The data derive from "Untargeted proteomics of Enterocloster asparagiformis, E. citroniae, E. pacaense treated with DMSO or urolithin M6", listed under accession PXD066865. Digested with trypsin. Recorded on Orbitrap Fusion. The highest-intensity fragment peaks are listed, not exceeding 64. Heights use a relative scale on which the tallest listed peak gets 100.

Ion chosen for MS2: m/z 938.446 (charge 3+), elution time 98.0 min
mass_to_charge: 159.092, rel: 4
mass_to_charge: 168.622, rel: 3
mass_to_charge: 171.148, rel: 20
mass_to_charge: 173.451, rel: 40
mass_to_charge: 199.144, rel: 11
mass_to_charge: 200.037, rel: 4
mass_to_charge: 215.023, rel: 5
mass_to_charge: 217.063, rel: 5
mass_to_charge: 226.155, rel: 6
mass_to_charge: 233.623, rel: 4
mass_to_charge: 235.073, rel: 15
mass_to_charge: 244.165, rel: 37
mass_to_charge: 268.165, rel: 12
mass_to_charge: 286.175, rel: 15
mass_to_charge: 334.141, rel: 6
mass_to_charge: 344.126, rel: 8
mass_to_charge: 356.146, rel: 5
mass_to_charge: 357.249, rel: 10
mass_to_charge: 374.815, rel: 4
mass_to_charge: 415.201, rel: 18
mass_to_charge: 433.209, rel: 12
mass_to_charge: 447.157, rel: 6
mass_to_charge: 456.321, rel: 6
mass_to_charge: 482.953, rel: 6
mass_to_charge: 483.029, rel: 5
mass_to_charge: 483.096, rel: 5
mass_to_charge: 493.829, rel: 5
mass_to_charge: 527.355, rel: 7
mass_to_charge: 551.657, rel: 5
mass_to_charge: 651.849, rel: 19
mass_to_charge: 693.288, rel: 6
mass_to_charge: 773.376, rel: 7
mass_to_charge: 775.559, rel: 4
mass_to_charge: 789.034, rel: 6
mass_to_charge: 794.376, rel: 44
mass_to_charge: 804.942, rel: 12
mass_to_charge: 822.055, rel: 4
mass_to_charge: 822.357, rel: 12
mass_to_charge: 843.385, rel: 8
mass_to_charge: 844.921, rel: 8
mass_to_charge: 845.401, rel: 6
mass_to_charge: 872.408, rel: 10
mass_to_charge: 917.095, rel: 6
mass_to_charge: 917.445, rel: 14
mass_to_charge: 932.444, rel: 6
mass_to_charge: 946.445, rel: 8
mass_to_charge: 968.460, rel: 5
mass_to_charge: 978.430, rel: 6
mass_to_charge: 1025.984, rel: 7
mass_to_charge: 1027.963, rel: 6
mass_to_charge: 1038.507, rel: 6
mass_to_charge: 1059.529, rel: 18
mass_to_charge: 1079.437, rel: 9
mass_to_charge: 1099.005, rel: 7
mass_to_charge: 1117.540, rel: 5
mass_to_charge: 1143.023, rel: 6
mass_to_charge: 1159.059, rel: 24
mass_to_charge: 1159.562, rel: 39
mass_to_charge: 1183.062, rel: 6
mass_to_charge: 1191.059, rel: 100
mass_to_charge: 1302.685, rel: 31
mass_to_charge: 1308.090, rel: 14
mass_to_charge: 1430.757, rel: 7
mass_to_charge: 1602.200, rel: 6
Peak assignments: 171.148 a2 | 199.144 b2 | 217.063 SM(ox)-H2O internal | 226.155 y2-H2O | 235.073 SM(ox) internal | 244.165 y2 | 268.165 b3-H2O | 286.175 b3 | 334.141 VSM(ox) internal | 356.146 PEE internal | 357.249 y3 | 415.201 b4-H2O | 433.209 b4 | 456.321 y4 | 527.355 y5 | 651.849 y11++ | 693.288 PSM(ox)DVF internal | 843.385 y21+++ | 844.921 y14++ | 932.444 prec-H2O+++ | 978.430 b9 | 1099.005 y18++ | 1159.059 y20-CH4SO++ | 1159.562 y20-CH4SO++ isotope | 1191.059 y20++ | 1302.685 y11 | 1308.090 y22++ | 1430.757 y12
Peptide call: VVSM(ox)PSM(ox)DVFEEQPEEYKEAVLPK
Match probability: 99%
Elemental formula: C124H193N27O43S2
Intensity explained: 60%
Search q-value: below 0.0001
Order not fixed by the main ion series: P5-S6, M7-V9, P14-E19, P23-K24